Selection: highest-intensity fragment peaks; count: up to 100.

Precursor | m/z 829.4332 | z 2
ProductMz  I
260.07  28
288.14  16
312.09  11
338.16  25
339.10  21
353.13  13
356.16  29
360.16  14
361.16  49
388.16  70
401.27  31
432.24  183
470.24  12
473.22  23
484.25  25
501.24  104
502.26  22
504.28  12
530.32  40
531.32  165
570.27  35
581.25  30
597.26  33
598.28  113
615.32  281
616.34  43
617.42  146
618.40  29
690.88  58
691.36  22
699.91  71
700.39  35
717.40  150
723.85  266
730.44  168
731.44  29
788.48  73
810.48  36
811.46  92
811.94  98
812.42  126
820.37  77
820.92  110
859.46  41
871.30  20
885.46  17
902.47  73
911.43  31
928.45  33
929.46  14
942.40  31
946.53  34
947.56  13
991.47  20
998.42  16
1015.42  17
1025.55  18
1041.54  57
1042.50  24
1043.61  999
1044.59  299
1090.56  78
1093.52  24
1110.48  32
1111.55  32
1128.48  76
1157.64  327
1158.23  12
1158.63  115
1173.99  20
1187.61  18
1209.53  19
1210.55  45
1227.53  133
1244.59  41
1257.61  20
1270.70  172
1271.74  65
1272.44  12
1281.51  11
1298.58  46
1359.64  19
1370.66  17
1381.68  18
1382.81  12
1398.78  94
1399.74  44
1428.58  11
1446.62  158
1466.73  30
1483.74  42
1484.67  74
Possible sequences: {"MQQLNPSEISELIR": 0.99}
Modified residues: none | Elemental formula: C70H120N20O24S | Calculated monoisotopic mass: 1656.8505 Da | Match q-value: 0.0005 | Observed mass: 1656.852 Da
Peaks accounted for: 260.07 -> b2 | 360.16 -> a3 | 388.16 -> b3 | 401.27 -> y3 | 473.22 -> a4 | 484.25 -> b4-NH3 | 501.24 -> b4 | 502.26 -> b4 13C | 530.32 -> y4 | 597.26 -> b5-H2O | 598.28 -> b5-NH3 | 615.32 -> b5 | 616.34 -> b5 13C | 617.42 -> y5 | 618.40 -> y5 13C | 699.91 -> y12^2+ | 730.44 -> y6 | 731.44 -> y6 13C | 859.46 -> y7 | 911.43 -> b8-NH3 | 928.45 -> b8 | 946.53 -> y8 | 947.56 -> y8 13C | 1041.54 -> b9 | 1042.50 -> b9 13C | 1043.61 -> y9 | 1044.59 -> y9 13C | 1110.48 -> b10-H2O | 1128.48 -> b10 | 1157.64 -> y10 | 1257.61 -> b11 | 1270.70 -> y11 | 1271.74 -> y11 13C | 1370.66 -> b12 | 1398.78 -> y12 | 1399.74 -> y12 13C | 1466.73 -> b13-NH3 | 1483.74 -> b13

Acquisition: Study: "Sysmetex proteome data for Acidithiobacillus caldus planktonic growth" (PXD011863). The sample is from Acidithiobacillus caldus. Experimental condition: material: planktonic cells. Protease for the digest: trypsin. Instrument | LTQ Orbitrap Elite. Fragments were measured at unit resolution, so match them within 0.5 m/z.